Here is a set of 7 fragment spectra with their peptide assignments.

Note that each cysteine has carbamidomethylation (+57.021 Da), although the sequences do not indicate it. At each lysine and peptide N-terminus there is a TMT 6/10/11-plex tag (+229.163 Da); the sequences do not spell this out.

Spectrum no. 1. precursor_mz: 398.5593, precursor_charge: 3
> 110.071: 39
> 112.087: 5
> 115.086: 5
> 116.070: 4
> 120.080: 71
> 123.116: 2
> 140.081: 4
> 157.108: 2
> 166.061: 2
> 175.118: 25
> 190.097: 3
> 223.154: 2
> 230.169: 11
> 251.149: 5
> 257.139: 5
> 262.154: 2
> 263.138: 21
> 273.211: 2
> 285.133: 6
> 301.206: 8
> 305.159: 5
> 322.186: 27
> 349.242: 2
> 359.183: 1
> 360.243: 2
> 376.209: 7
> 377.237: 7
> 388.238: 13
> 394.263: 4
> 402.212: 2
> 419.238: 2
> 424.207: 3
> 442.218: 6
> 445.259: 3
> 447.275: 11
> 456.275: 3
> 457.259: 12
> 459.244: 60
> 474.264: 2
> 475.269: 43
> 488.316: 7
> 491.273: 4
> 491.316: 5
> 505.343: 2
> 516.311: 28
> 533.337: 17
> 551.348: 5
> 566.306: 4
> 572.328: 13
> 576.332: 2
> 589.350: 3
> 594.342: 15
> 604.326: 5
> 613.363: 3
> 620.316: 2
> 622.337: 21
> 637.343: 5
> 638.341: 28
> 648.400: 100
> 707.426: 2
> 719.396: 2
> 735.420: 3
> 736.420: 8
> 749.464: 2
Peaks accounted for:
- 175.118: y1 +R
- 322.186: y2 +F
- 459.244: y3 +H
- 572.328: y4 +L
- 719.396: y5 +F
- 301.206: b1 +A
- 388.238: b2 +S
- 475.269: b3 +S
- 622.337: b4 +F
- 735.420: b5 +L
- 157.108: y1-H2O
- 305.159: y2-NH3
- 442.218: y3-NH3
- 457.259: b3-H2O
- 604.326: b4-H2O
- 273.211: a1
- 360.243: a2
- 447.275: a3
- 594.342: a4
- 707.426: a5
- 223.154: int LH-CO
- 251.149: int LH
- 257.139: int HF-CO
- 285.133: int HF
- 110.071: immonium H
- 112.087: immonium R-NH3
- 120.080: immonium F
- 230.169: tag ion
Shortlist:
1) ASSFLHFR (prob. 0.99)
PTMs: only the fixed ones
Neutral mass: 1192.656 Da

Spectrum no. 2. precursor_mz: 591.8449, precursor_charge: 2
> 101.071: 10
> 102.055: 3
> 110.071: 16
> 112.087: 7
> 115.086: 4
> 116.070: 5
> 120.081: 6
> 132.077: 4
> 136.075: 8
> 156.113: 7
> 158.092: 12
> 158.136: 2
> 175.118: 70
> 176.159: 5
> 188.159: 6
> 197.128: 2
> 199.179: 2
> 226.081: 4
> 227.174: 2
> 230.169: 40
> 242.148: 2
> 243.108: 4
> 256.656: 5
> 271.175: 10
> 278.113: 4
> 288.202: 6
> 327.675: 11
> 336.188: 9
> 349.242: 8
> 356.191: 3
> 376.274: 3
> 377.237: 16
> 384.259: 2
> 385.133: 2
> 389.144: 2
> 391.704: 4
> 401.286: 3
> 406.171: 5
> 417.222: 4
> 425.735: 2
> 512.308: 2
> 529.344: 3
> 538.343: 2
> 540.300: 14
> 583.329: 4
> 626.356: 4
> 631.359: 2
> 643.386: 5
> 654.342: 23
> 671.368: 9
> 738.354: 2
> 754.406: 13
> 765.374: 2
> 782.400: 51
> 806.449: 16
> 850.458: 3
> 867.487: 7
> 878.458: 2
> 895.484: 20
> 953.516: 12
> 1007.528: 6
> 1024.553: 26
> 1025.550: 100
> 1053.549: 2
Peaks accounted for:
- 175.118: y1 +R
- 288.202: y2 +L
- 401.286: y3 +I
- 529.344: y4 +Q
- 643.386: y5 +N
- 806.449: y6 +Y
- 377.237: b1 +F
- 540.300: b2 +Y
- 654.342: b3 +N
- 782.400: b4 +Q
- 895.484: b5 +I
- 158.092: y1-NH3
- 271.175: y2-NH3
- 384.259: y3-NH3
- 765.374: b4-NH3
- 878.458: b5-NH3
- 349.242: a1
- 512.308: a2
- 754.406: a4
- 867.487: a5
- 583.329: precursor-NH3++
- 199.179: int IL-CO
- 227.174: int IL
- 242.148: int QI
- 243.108: int NQ
- 278.113: int YN
- 356.191: int NQI
- 406.171: int YNQ
- 101.071: immonium Q
- 112.087: immonium R-NH3
- 120.081: immonium F
- 136.075: immonium Y
- 230.169: tag ion
Shortlist:
1) FYNQILR (prob. 0.99)
PTMs: only the fixed ones
Neutral mass: 1181.675 Da

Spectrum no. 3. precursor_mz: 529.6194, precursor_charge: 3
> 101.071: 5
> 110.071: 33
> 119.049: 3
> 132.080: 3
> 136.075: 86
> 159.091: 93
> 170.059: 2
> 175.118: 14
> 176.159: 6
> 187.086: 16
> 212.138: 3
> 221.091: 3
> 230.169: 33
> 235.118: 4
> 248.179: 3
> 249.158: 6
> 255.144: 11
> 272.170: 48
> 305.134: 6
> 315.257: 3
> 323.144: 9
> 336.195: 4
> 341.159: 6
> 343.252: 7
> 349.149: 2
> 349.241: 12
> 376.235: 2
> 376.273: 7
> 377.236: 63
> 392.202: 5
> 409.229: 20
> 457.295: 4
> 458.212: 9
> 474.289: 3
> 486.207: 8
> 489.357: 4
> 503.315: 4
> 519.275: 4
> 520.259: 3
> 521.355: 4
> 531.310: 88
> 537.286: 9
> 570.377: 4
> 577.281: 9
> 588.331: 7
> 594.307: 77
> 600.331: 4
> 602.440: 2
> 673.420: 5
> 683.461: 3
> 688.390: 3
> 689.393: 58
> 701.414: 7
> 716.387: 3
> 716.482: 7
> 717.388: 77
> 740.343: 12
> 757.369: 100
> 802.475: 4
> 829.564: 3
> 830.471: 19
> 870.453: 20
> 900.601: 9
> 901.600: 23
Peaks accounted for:
- 175.118: y1 +R
- 272.170: y2 +P
- 409.229: y3 +H
- 537.286: y4 +Q
- 594.307: y5 +G
- 757.369: y6 +Y
- 870.453: y7 +L
- 377.236: b1 +F
- 474.289: b2 +P
- 531.310: b3 +G
- 717.388: b4 +W
- 830.471: b5 +L
- 255.144: y2-NH3
- 392.202: y3-NH3
- 519.275: y4-H2O
- 520.259: y4-NH3
- 577.281: y5-NH3
- 740.343: y6-NH3
- 349.241: a1
- 503.315: a3
- 689.393: a4
- 802.475: a5
- 221.091: int YG
- 235.118: int HP
- 323.144: int GQH
- 341.159: int PGW
- 349.149: int YGQ
- 486.207: int YGQH
- 101.071: immonium Q
- 110.071: immonium H
- 136.075: immonium Y
- 159.091: immonium W
- 230.169: tag ion
Shortlist:
1) FPGWLYGQHPR (prob. 0.99)
PTMs: only the fixed ones
Neutral mass: 1585.836 Da

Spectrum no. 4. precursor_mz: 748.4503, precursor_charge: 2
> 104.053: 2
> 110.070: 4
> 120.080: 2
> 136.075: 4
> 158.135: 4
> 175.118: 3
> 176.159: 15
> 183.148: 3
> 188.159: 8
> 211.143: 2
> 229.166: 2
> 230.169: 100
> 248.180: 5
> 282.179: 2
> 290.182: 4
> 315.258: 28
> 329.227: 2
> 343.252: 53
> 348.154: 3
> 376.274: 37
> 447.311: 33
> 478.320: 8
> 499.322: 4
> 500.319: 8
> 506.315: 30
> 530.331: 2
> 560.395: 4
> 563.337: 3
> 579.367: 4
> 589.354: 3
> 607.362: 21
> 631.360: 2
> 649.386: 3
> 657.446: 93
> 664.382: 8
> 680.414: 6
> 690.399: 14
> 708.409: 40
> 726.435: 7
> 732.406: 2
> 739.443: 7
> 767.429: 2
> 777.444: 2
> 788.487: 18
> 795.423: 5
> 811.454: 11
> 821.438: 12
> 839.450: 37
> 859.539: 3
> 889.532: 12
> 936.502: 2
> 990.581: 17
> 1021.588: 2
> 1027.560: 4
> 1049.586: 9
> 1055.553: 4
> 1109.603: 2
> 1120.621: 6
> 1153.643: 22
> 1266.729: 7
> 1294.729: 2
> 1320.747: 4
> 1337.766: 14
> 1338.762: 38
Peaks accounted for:
- 376.274: y1 +K
- 447.311: y2 +A
- 560.395: y3 +I
- 657.446: y4 +P
- 329.227: y4++
- 788.487: y5 +M
- 889.532: y6 +T
- 990.581: y7 +T
- 1153.643: y8 +Y
- 343.252: b1 +L
- 506.315: b2 +Y
- 607.362: b3 +T
- 708.409: b4 +T
- 839.450: b5 +M
- 936.502: b6 +P
- 1049.586: b7 +I
- 1120.621: b8 +A
- 589.354: b3-H2O
- 690.399: b4-H2O
- 821.438: b5-H2O
- 315.258: a1
- 478.320: a2
- 579.367: a3
- 680.414: a4
- 811.454: a5
- 1021.588: a7
- 739.443: precursor-H2O++
- 183.148: int PI-CO
- 211.143: int PI
- 282.179: int PIA
- 104.053: immonium M
- 136.075: immonium Y
- 230.169: tag ion
Shortlist:
1) LYTTMPIAK (prob. 0.99)
PTMs: only the fixed ones
Neutral mass: 1494.886 Da

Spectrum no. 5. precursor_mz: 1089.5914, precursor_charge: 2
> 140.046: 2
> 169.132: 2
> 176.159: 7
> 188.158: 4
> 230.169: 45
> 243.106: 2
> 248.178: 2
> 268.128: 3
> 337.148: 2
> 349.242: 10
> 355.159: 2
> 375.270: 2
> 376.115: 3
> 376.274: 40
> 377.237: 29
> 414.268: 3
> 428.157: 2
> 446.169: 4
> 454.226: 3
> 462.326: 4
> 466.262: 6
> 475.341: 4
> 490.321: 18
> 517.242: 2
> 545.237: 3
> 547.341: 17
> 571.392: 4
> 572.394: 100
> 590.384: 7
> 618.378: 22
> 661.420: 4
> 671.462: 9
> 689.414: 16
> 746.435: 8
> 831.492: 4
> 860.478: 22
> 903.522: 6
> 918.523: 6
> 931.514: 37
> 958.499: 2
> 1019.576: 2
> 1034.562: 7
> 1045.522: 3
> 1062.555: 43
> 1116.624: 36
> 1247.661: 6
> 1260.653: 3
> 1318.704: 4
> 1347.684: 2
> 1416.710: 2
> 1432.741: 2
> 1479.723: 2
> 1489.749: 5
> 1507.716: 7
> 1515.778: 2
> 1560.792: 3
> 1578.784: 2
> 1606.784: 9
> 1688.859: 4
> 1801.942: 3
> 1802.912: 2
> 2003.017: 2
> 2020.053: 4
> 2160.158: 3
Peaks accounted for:
- 376.274: y1 +K
- 475.341: y2 +V
- 572.394: y3 +P
- 671.462: y4 +V
- 831.492: y5 +C
- 918.523: y6 +S
- 1019.576: y7 +T
- 1116.624: y8 +P
- 1247.661: y9 +M
- 1318.704: y10 +A
- 1432.741: y11 +N
- 1560.792: y13 +AG
- 1688.859: y15 +GA
- 1801.942: y16 +L
- 377.237: b1 +F
- 490.321: b2 +L
- 547.341: b3 +G
- 618.378: b4 +A
- 689.414: b5 +A
- 746.435: b6 +G
- 860.478: b7 +N
- 931.514: b8 +A
- 1062.555: b9 +M
- 1260.653: b11 +PT
- 1347.684: b12 +S
- 1507.716: b13 +C
- 1606.784: b14 +V
- 1802.912: b16 +PV
- 1045.522: b9-NH3
- 349.242: a1
- 462.326: a2
- 590.384: a4
- 661.420: a5
- 903.522: a8
- 1034.562: a9
- 1479.723: a13
- 1578.784: a14
- 243.106: int AGN
- 446.169: int PTSC
- 545.237: int PTSCV
- 230.169: tag ion
Shortlist:
1) FLGAAGNAMPTSCVPVK (prob. 0.99)
PTMs: only the fixed ones
Neutral mass: 2177.168 Da

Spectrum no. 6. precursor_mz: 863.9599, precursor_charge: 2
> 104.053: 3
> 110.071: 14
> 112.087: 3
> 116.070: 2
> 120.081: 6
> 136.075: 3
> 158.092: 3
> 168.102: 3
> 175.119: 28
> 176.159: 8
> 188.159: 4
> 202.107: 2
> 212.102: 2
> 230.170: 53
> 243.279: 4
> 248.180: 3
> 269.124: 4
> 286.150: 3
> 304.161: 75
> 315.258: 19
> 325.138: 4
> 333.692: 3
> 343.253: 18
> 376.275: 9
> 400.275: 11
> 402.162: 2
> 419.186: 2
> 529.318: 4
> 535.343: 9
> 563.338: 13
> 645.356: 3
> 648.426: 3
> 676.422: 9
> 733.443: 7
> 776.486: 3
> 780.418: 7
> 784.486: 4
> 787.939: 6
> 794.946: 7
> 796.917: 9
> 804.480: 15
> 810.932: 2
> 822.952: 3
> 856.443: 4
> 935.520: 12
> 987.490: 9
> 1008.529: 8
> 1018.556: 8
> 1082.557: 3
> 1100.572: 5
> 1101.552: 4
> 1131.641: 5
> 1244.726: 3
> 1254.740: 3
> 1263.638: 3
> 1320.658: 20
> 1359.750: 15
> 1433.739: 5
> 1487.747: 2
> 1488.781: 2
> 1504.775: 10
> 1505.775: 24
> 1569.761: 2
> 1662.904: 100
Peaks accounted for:
- 175.119: y1 +R
- 304.161: y2 +E
- 419.186: y3 +D
- 645.356: y5 +LL
- 343.253: b1 +I
- 400.275: b2 +G
- 563.338: b3 +Y
- 676.422: b4 +L
- 733.443: b5 +G
- 804.480: b6 +A
- 935.520: b7 +M
- 1082.557: b8 +M(ox)
- 158.092: y1-NH3
- 286.150: y2-H2O
- 402.162: y3-NH3
- 987.490: y9-CH4SO
- 1100.572: y10-CH4SO
- 1263.638: y11-CH4SO
- 1320.658: y12-CH4SO
- 1018.556: b8-CH4SO
- 1131.641: b9-CH4SO
- 1244.726: b10-CH4SO
- 1359.750: b11-CH4SO
- 315.258: a1
- 535.343: a3
- 648.426: a4
- 776.486: a6
- 104.053: immonium M
- 112.087: immonium R-NH3
- 136.075: immonium Y
- 230.170: tag ion
Shortlist:
1) IGYLGAMM(ox)LLDER (prob. 0.98)
PTMs: oxidation on M8
Neutral mass: 1725.905 Da

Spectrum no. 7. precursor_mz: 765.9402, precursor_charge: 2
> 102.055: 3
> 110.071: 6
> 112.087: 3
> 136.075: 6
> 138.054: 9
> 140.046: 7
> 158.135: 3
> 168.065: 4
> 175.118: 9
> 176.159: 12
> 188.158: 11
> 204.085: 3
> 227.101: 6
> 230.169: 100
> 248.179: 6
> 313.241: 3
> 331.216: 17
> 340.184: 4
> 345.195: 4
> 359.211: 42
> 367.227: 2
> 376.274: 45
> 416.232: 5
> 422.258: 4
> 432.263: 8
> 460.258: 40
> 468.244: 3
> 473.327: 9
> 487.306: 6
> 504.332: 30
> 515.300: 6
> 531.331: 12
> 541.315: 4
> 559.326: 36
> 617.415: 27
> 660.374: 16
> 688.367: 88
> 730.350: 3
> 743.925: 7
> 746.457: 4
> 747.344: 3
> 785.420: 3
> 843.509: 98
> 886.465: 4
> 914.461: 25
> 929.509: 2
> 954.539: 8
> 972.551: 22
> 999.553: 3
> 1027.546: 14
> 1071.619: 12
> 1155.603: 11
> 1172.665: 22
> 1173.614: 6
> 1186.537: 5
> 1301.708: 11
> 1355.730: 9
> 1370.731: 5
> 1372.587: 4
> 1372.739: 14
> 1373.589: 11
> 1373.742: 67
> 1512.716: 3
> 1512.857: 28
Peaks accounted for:
- 376.274: y1 +K
- 504.332: y2 +Q
- 617.415: y3 +I
- 746.457: y4 +E
- 843.509: y5 +P
- 422.258: y5++
- 972.551: y6 +E
- 1071.619: y7 +V
- 1172.665: y8 +T
- 359.211: b1 +E
- 460.258: b2 +T
- 559.326: b3 +V
- 688.367: b4 +E
- 785.420: b5 +P
- 914.461: b6 +E
- 1027.546: b7 +I
- 1155.603: b8 +Q
- 487.306: y2-NH3
- 954.539: y6-H2O
- 541.315: b3-H2O
- 331.216: a1
- 432.263: a2
- 531.331: a3
- 660.374: a4
- 886.465: a6
- 999.553: a7
- 227.101: int EP
- 340.184: int PEI
- 468.244: int PEIQ
- 102.055: immonium E
- 230.169: tag ion
Shortlist:
1) ETVEPEIQK (prob. 0.99)
PTMs: only the fixed ones
Neutral mass: 1529.866 Da

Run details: The sample was obtained from Nematostella vectensis. Protease used: trypsin. The mass spectrometer was Q Exactive.